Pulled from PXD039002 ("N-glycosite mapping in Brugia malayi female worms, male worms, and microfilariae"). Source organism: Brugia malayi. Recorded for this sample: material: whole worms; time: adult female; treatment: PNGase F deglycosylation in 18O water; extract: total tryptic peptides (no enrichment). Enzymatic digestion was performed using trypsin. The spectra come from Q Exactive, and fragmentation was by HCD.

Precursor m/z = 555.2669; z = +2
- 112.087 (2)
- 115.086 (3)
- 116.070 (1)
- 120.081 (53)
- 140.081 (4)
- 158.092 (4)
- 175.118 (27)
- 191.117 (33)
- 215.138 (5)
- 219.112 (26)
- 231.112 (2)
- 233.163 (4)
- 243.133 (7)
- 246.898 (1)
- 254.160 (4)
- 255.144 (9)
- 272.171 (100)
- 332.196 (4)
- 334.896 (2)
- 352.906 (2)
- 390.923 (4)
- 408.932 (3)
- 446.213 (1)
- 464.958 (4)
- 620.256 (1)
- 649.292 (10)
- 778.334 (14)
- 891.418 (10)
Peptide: AFIEFDDPR (prob. 99%)
Theoretical neutral mass: 1108.5189 Da
Bonds covered: 5 of 8
Observed mass: 1108.519 Da
Termini: one end was not made by the enzyme
Residues whose order the peaks leave open: A1-F2, F5-D7
Peaks accounted for: 112.09 -> imm R-NH3; 120.08 -> imm F; 158.09 -> y1-NH3; 175.12 -> y1; 191.12 -> a2; 215.14 -> int. IE-CO; 219.11 -> b2; 243.13 -> int. IE; 254.16 -> y2-H2O; 255.14 -> y2-NH3; 272.17 -> y2; 332.20 -> b3; 446.21 -> y7++; 649.29 -> y5; 778.33 -> y6; 891.42 -> y7